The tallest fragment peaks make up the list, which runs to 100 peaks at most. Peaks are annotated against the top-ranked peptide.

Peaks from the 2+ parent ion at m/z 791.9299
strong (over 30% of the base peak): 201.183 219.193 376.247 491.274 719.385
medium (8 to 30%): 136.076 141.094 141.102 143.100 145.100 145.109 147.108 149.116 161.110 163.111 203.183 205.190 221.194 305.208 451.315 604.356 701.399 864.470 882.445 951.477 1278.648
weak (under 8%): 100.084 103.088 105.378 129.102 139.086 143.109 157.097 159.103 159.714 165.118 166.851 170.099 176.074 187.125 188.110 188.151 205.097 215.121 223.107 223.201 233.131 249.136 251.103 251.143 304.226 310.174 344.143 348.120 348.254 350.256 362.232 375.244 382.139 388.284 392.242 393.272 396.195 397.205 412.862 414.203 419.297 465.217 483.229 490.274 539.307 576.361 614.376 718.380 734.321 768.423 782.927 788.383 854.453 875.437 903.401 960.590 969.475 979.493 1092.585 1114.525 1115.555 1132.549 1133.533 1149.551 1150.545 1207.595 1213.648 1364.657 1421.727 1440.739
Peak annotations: 451.315 y1, 614.376 y2, 864.470 y4, 979.493 y5, 1092.585 y6, 1207.595 y7, 376.247 b1, 491.274 b2, 604.356 b3, 719.385 b4, 882.445 b5, 969.475 b6, 1114.525 b7-H2O, 348.254 a1, 576.361 a3, 854.453 a5, 782.927 precursor-H2O 2+, 344.143 DID internal, 136.076 immonium Y, 305.208 tag ion
Peptide matches:
* (+304.21)-ADIDYSYK(+304.21)	99%
Modified residues: an iTRAQ 8-plex tag on the N-terminus and an iTRAQ 8-plex tag on K8
Chemical formula: C58[13C]14H111N15[15N]2O22
Mass error: -3.0 ppm
Share of listed intensity explained: 37%
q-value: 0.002
From protein: Small ribosomal subunit protein uS3 (rpsC, B0JHZ7)
Position in protein: 182-189
Precursor neutral mass: 1581.845 Da
Residues whose order the peaks leave open: none

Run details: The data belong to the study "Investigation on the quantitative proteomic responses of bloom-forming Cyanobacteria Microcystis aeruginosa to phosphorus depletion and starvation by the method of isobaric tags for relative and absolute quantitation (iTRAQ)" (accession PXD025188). The biological material was derived from Microcystis aeruginosa. Experimental condition: strain: FACHB-905; material: cells; medium: BG-11 with varied phosphorus; time: 7 days; mixed conditions: phosphorus 5.4 mg/L (2 replicates), 0.054 mg/L (3 replicates), 0 mg/L (3 replicates); fraction: SCX fraction 8. Proteins were cut into peptides with trypsin. The spectra come from Q Exactive HF, and fragmentation was by HCD.